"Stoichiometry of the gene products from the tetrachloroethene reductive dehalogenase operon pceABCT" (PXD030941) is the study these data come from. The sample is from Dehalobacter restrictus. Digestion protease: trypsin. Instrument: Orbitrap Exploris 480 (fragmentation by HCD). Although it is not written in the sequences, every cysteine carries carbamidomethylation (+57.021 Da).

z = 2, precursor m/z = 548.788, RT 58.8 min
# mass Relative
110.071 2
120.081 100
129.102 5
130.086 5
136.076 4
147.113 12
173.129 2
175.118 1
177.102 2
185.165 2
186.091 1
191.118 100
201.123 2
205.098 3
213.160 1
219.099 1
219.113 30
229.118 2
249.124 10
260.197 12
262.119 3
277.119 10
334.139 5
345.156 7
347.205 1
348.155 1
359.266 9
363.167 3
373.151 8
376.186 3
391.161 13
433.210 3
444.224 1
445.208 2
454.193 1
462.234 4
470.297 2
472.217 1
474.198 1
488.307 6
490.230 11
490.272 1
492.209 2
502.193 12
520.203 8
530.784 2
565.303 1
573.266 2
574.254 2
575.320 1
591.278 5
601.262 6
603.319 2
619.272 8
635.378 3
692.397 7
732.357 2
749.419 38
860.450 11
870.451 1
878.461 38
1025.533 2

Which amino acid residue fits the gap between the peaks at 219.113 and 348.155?
The observed gap, 129.042, agrees with the residue mass of glutamate (E), 129.043.

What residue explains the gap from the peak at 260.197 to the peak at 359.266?
Gap 99.069: valine (V), residue mass 99.068.

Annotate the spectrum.
191.118 -> a2 | 120.081 -> imm(F) | 749.419 -> y7 | 878.461 -> y8 | 219.113 -> b2 | 391.161 -> internal-FEGG | 147.113 -> y1 | 260.197 -> y2 | 860.450 -> y8-H2O | 277.119 -> internal-FE | 249.124 -> internal-FE-CO | 359.266 -> y3 | 692.397 -> y6 | 488.307 -> y4 | 130.086 -> y1-NH3 | 129.102 -> y1-H2O | 334.139 -> internal-FEG | 376.186 -> internal-FEV | 635.378 -> y5 | 205.098 -> internal-GF | 433.210 -> internal-GFEV | 262.119 -> internal-GGF | 177.102 -> internal-GF-CO | 229.118 -> internal-EV | 185.165 -> internal-VI-CO | 1025.533 -> y9 | 201.123 -> internal-EV-CO | 470.297 -> y4-H2O | 213.160 -> internal-VI | 348.155 -> b3

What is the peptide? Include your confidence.
#1 AFEGGFEVIK (0.99)

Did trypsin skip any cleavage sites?
None were missed.